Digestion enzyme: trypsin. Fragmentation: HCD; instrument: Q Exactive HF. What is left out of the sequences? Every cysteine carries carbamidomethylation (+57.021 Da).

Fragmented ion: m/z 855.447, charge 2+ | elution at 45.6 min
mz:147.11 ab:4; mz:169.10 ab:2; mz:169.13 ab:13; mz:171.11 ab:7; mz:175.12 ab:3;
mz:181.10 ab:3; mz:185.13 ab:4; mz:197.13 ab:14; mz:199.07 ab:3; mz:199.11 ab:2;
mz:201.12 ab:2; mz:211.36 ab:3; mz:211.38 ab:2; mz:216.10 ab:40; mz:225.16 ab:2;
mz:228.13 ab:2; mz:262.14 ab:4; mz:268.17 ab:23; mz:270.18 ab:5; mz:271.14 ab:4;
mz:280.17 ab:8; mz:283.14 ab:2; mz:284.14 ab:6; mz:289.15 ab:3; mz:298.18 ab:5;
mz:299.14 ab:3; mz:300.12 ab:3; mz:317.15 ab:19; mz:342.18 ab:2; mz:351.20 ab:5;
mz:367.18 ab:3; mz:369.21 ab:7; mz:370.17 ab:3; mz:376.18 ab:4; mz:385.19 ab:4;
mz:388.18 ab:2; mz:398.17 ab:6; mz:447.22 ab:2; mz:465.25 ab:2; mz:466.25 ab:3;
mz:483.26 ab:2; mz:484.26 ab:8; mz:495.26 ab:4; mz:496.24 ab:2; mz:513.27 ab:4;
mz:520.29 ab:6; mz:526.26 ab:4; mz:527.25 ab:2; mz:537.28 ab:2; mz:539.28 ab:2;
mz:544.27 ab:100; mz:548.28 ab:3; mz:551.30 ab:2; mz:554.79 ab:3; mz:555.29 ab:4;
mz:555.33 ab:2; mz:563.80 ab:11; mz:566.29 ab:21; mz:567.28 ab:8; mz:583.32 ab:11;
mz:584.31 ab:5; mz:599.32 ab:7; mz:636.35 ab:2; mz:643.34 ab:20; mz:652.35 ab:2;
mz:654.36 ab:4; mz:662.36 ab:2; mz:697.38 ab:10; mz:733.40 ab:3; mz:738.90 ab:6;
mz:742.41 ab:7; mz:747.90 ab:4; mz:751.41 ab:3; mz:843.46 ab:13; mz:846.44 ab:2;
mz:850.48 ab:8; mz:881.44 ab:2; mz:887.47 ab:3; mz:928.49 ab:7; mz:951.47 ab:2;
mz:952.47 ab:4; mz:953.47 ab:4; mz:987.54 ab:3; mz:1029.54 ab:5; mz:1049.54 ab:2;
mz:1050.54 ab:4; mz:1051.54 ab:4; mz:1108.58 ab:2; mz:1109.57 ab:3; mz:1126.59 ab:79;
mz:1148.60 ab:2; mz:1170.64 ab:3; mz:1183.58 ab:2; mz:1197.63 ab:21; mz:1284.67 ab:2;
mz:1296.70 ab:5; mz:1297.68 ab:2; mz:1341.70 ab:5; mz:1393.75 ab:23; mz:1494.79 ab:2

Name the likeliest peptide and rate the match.
TNTPVAPWTVVPANDK 99%

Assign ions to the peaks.
y5	544.27
y10	1126.59
b2	216.10
internal PVA	268.17
y13	1393.75
b6-18	566.29
y11	1197.63
y6	643.34
b3	317.15
internal PV	197.13
y8	843.46
internal PV-28	169.13
internal PWTVV	583.32
y10^2+	563.80
y13^2+	697.38
internal TPV-18	280.17
b6-17	567.28
internal PWTV	484.26
y7	742.41
internal TPVA	369.21
internal VA	171.11
y11^2+	599.32
internal PAND	398.17
internal PW	284.14
y14-18^2+	738.90
b6	584.31
y9	1029.54
internal TPV	298.18
y12	1296.70
b5-18	495.26
y10-17^2+	555.29
y3	376.18
y1	147.11
y5-18	526.26
y14^2+	747.90
y2	262.14
internal PWT	385.19
b5	513.27
a3	289.15
y10-18^2+	554.79
b3-18	299.14
b2-17	199.07
y10-17	1109.57
b3-17	300.12
internal TP-18	181.10
internal PWT-18	367.18
internal PAN	283.14
y4	447.22
y5-17	527.25
internal TV	201.12
internal PVAPW	551.30
internal TP	199.11
internal PVAPWT	652.35
precursor-18^2+	846.44
b5-17	496.24
y14	1494.79
b10-18	1049.54
y10-18	1108.58
internal AP	169.10
b11-18	1148.60
Probably mixed in: ALVQNMVAAM[+15.9949]AAPTFR, 2+, precursor 853.94. Ions: y1 175.12, b2 185.13, y4 520.29, y6 662.36, y9 951.47, y10 1050.54